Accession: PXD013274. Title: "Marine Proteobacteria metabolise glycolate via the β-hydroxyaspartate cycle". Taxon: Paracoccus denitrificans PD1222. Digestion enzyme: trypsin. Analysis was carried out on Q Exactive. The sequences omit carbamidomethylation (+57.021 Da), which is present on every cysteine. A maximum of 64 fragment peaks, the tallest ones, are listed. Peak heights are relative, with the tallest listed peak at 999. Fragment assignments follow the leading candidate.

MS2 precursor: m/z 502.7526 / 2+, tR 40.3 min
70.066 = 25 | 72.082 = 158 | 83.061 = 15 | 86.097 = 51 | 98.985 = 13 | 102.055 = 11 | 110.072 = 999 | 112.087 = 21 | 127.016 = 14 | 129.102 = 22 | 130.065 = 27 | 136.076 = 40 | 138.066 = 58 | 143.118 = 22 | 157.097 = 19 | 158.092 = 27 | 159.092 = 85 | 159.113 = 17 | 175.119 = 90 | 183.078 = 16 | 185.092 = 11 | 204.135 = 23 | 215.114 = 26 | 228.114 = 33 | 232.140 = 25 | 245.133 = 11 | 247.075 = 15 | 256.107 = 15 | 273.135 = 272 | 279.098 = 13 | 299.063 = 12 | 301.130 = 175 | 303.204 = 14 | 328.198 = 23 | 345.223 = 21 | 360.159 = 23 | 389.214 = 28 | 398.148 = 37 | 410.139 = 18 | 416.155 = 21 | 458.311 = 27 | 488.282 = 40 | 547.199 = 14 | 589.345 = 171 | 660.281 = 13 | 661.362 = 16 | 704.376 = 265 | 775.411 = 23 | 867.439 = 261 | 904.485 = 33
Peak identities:
m/z 86.097: immonium L/I
m/z 110.072: immonium H
m/z 112.087: immonium R-NH3
m/z 136.076: immonium Y
m/z 158.092: y(1)-NH3
m/z 175.119: y(1)
m/z 215.114: y(2)-NH3
m/z 232.140: y(2)
m/z 245.133: internal ML
m/z 247.075: internal DM
m/z 273.135: a(2)
m/z 279.098: internal YD
m/z 301.130: b(2)
m/z 328.198: y(3)-NH3
m/z 345.223: y(3)
m/z 360.159: internal DML
m/z 398.148: b(3)-H2O
m/z 410.139: internal YDM
m/z 416.155: b(3)
m/z 458.311: y(4)
m/z 547.199: b(4)
m/z 589.345: y(5)
m/z 660.281: b(5)
m/z 704.376: y(6)
m/z 867.439: y(7)
Candidates:
1) HYDMLLGR (confidence 99%)
Modified residues: none
Calculated monoisotopic mass: 1003.4909 Da
Error: -0.3 ppm
Organism: Paracoccus denitrificans
Precursor neutral mass: 1003.491 Da